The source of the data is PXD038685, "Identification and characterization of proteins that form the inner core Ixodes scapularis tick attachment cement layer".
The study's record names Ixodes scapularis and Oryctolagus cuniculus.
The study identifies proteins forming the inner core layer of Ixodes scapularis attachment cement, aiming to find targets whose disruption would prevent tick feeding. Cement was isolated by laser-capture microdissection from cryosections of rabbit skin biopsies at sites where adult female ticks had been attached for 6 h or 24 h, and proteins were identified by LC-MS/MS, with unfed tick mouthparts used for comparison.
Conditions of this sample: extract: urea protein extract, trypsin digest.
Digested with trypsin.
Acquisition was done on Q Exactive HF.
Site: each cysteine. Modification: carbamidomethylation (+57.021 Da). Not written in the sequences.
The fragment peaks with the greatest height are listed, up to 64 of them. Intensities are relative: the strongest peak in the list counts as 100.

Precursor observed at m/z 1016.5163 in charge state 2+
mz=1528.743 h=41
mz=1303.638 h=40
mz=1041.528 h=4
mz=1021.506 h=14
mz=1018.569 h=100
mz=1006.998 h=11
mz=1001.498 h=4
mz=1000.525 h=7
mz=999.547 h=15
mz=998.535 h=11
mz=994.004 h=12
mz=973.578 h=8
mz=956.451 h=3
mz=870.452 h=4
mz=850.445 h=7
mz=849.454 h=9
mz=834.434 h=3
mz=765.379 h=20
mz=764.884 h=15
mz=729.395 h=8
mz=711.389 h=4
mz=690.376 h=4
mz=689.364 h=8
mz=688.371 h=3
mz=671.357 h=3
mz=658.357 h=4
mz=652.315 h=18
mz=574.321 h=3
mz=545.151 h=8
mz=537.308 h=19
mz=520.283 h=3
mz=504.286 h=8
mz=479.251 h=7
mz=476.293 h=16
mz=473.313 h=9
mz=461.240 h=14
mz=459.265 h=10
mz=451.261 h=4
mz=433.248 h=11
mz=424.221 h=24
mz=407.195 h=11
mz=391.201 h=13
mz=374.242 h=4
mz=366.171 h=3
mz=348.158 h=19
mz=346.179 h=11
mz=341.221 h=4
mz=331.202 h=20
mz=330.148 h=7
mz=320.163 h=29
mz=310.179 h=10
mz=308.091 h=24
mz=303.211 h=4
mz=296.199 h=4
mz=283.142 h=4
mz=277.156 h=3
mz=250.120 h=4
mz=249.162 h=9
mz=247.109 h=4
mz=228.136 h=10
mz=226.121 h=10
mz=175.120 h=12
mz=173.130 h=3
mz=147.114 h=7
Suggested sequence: GVYLAPGAPGQGPTGSGSFPSK
Chance of being right: 90%
Calculated monoisotopic mass: 2031.0062 Da | Precursor error: +5.8 ppm | Matched intensity: 38% | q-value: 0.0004 | From protein: Alpha-1 collagen type III, putative (IscW_ISCW012439, B7QAA1) | Organism: Ixodes scapularis
Peak annotations: 147.114 is y1, 331.202 is y3, 1021.506 is y11, 1303.638 is y14, 652.315 is y14++, 1528.743 is y17, 764.884 is y17++, 320.163 is b3, 433.248 is b4, 504.286 is b5, 658.357 is b7, 729.395 is b8, 461.240 is y4-NH3, 711.389 is b8-H2O, 476.293 is a5, 226.121 is int(APG), 283.142 is int(PGQ), 765.379 is y17++ iso1